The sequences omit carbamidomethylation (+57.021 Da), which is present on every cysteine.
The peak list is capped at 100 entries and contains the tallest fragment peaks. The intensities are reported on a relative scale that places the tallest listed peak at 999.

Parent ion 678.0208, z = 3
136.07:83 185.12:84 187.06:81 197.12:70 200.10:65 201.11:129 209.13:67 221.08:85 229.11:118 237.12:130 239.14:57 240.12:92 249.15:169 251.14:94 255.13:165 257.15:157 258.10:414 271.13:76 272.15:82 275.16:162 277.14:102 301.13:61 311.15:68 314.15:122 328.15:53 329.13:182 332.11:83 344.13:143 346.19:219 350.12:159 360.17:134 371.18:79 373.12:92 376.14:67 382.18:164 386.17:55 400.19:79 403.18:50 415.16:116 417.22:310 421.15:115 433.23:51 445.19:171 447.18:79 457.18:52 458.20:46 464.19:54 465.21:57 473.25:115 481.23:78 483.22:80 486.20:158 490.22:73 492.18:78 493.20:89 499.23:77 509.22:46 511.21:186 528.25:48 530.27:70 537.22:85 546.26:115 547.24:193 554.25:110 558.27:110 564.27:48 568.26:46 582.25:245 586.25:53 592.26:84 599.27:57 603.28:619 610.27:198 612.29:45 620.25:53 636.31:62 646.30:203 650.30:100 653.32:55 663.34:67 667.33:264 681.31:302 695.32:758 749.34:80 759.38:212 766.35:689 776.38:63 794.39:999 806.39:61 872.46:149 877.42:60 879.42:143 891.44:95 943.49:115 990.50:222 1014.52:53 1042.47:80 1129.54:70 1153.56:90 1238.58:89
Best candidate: LAEMLHVPVYLYGEAAQK, probability 99%
Mods: none
Elemental formula: C94H146N22O26S
Theoretical neutral mass: 2031.0499 Da
Intensity explained: 50%
Bond coverage: 16 of 17
Organism: Sparus aurata
Measured neutral mass: 2031.041 Da
Order taken from the database: L1-A2
What each peak is:
imm Y: 136.07
b2: 185.12
y4++: 209.13
y2-H2O: 257.15
y2-NH3: 258.10
y2: 275.16
b3: 314.15
y3-H2O: 328.15
y3-NH3: 329.13
y3: 346.19
y4-NH3: 400.19
y4: 417.22
b4: 445.19
y5-H2O: 528.25
y5: 546.26
b5: 558.27
y6-NH3: 586.25
y6: 603.28
a6: 667.33
b6: 695.32
y7-NH3: 749.34
y7: 766.35
b7-H2O: 776.38
b7 or y14++: 794.39
y8: 879.42
b8: 891.44
b17++: 943.49
b9: 990.50
y9: 1042.47
b10: 1153.56
y11: 1238.58

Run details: The origin of the sample is Sparus aurata. Liver lysed in urea/thiourea/CHAPS buffer with TissueLyser; filter-aided sample preparation (reduction, alkylation, trypsin); nanoLC (NanoAcquity) coupled to Q-TOF Ultima MS/MS; Sequest-HT in Proteome Discoverer; label-free quantification. Sample conditions: material: liver (pool of three fish); time: t2 (end of 4-week cold maintenance at 11 °C); medium: experimental feed formulation; setting: recirculating aquaculture system tanks; extract: urea/thiourea/CHAPS protein extract, filter-aided tryptic digest. The sample was digested using trypsin. Note that the instrument was Q-Tof Ultima. The fragment scans are low resolution (about ±0.5 m/z).